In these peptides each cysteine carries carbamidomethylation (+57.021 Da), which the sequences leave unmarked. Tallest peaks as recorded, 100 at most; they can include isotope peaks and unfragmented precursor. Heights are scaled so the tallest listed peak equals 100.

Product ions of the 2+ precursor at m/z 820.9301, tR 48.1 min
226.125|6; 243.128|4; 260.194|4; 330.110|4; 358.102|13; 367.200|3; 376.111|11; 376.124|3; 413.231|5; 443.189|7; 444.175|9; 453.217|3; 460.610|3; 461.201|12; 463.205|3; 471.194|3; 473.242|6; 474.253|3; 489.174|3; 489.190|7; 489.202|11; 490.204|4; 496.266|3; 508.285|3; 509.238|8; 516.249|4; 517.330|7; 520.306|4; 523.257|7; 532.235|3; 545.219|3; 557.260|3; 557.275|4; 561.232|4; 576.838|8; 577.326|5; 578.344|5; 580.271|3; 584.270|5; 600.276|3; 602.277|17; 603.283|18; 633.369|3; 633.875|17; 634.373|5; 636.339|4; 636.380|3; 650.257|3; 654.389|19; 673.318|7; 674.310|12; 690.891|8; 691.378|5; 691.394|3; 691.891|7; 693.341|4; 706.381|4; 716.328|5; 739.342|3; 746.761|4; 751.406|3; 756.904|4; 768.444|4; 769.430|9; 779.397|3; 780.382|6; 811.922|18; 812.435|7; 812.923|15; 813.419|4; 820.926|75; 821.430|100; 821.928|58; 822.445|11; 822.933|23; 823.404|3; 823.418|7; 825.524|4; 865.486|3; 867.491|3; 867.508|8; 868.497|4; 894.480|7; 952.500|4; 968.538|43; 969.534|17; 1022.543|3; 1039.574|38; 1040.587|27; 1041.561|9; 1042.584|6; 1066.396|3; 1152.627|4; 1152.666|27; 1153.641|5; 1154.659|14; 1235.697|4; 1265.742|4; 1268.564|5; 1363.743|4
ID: EMDILATVNHGSIIK - confident, 99%
Elemental formula: C71H121N19O23S; Calculated mass: 1639.8603 Da; Intensity explained: 59%; Bond coverage: 11 of 14; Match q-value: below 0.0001
Annotation:
ion	m/z
parent 2+ isotope	821.430
parent 2+	820.926
parent 2+ 2nd isotope	821.928
y9	968.538
y10	1039.574
y11	1152.666
y6	654.389
parent-H2O 2+	811.922
b5	602.277
y9 isotope	969.534
b3-H2O	358.102
a4	461.201
b4	489.202
b3	376.111
y8	867.508
y11 2+	576.838
y13 2+	690.891
y5	517.330
b6	673.318
parent-NH3 2+	812.435
int(MDIL)	473.242
b5-H2O	584.270
b12	1268.564
y7	768.444
y12	1265.742
b4 isotope	490.204
y2	260.194
y13-NH3	1363.743
y10 2+	520.306
y13 2+ isotope	691.394
b4-H2O	471.194
y7-NH3	751.406
y6-H2O	636.380
y12 2+	633.369
y10-NH3	1022.543

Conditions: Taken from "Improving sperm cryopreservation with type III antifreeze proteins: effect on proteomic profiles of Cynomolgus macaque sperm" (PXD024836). The sample: organism: Macaca fascicularis; material: sperm. The protease here was trypsin. Mass spectrometer: timsTOF Pro.